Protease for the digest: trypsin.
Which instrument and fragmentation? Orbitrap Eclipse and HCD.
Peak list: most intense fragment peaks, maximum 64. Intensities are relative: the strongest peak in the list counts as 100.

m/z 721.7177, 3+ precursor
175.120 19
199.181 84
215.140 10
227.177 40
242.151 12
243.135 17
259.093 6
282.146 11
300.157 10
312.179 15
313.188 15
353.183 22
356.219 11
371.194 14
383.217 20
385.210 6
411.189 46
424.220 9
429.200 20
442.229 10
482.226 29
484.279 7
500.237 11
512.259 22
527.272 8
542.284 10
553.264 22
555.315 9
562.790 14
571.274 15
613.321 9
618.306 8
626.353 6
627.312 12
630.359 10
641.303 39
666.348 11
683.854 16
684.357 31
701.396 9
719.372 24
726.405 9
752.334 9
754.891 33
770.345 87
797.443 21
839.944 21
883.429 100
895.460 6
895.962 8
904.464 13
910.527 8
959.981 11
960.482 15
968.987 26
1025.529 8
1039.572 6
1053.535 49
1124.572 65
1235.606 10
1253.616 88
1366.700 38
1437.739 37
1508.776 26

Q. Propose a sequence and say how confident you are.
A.
#1 ILEEK(ac)AAIEAK(ac)LEEEAHR	0.90

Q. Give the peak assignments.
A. 175.120 y_1, 312.179 y_2, 383.217 y_3, 512.259 y_4, 641.303 y_5, 770.345 y_6, 883.429 y_7, 1053.535 y_8, 527.272 y_8(2+), 1124.572 y_9, 562.790 y_9(2+), 1253.616 y_10, 627.312 y_10(2+), 1366.700 y_11, 683.854 y_11(2+), 1437.739 y_12, 719.372 y_12(2+), 1508.776 y_13, 754.891 y_13(2+), 839.944 y_14(2+), 904.464 y_15(2+), 968.987 y_16(2+), 1025.529 y_17(2+), 227.177 b_2, 356.219 b_3, 726.405 b_6, 797.443 b_7, 910.527 b_8, 1039.572 b_9, 752.334 y_6-H2O, 1235.606 y_10-H2O, 618.306 y_10-H2O(2+), 895.460 y_15-H2O(2+), 959.981 y_16-H2O(2+), 960.482 y_16-NH3(2+), 199.181 a_2, 215.140 LE-CO internal, 242.151 K(ac)A internal, 243.135 LE internal, 259.093 EE internal, 282.146 EK(ac)-H2O internal, 300.157 EK(ac) internal, 313.188 K(ac)AA internal, 353.183 EK(ac)A-H2O internal, 371.194 EK(ac)A internal, 385.210 AAIE internal, 411.189 EEK(ac)-H2O internal, 429.200 EEK(ac) internal, 442.229 EK(ac)AA internal, 484.279 IEAK(ac) internal, 500.237 EEK(ac)A internal, 542.284 LEEK(ac) internal, 895.962 y_15-H2O(2+) isotope

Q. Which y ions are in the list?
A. y1, y2, y3, y4, y5, y6, y7, y8, y9, y10, y11, y12, y13, y14, y15, y16 and y17.

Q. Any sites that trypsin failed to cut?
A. No missed sites.

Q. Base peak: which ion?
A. The peak at m/z 883.429 is assigned to y_7, which represents the last 7 residues (LEEEAHR), charge 1+.